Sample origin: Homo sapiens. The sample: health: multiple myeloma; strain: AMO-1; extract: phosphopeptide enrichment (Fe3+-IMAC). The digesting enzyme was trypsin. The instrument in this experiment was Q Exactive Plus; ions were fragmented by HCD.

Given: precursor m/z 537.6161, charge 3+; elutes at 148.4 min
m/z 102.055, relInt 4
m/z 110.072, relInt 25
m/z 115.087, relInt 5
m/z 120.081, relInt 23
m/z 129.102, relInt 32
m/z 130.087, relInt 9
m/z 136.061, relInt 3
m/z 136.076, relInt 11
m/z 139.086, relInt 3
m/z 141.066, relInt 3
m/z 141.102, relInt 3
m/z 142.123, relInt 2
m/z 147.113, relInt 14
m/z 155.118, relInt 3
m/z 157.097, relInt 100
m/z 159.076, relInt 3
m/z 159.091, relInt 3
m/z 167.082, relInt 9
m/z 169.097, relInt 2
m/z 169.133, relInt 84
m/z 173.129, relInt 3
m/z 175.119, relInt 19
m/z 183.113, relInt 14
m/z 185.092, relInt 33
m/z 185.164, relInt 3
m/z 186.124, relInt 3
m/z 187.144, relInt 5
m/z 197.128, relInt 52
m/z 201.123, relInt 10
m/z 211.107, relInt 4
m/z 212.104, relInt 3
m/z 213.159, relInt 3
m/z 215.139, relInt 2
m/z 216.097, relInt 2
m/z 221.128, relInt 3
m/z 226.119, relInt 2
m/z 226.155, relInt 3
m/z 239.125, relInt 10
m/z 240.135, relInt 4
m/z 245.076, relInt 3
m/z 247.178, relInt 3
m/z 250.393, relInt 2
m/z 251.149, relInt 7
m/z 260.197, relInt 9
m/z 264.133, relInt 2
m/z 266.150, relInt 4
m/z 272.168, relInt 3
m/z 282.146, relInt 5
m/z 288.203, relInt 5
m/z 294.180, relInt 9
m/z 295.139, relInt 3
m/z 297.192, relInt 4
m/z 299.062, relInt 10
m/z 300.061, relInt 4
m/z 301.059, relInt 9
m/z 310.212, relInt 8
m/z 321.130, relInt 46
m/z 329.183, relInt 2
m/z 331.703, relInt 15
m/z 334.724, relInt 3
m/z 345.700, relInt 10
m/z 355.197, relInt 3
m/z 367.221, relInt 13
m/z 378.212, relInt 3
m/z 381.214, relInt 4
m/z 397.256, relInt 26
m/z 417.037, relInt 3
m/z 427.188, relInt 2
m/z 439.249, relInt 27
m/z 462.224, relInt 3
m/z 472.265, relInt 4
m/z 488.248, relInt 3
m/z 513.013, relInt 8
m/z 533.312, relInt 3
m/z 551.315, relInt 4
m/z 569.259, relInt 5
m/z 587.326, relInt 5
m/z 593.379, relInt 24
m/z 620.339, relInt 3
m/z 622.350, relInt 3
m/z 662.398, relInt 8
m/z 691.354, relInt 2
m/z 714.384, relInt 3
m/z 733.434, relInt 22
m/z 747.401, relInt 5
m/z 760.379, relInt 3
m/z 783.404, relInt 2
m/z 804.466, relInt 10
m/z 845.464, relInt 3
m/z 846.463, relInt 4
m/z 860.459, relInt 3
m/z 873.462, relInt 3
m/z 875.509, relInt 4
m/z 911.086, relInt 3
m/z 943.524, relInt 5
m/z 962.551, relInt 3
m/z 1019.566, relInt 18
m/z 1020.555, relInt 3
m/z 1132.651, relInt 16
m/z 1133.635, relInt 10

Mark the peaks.
ion	m/z
y1	147.11
y2	260.20
y3	397.26
y5	593.38
y5^2	297.19
y6	760.38
b2	185.09
b3	282.15
b4	381.21
b6	551.32
y1-H2O	129.10
y1-NH3	130.09
y6-H3PO4	662.40
y6-H3PO4^2	331.70
y7-H3PO4	733.43
y7-H3PO4^2	367.22
y8-H3PO4	804.47
y9-H3PO4	875.51
y10-H3PO4	962.55
y11-H3PO4	1019.57
y12-H3PO4	1132.65
b2-H2O	167.08
b3-H2O	264.13
b6-H2O	533.31
b7-H2O	620.34
a2	157.10
GSA internal	216.10
PPV internal	294.18
PVL internal	310.21
LGSA internal	329.18
H immonium	110.07

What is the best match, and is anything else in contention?
SPPVLGSAAAS[+79.9663]PVHLK
Match probability: 99%
Close rivals: none found

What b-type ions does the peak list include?
b2, b3, b4 and b6.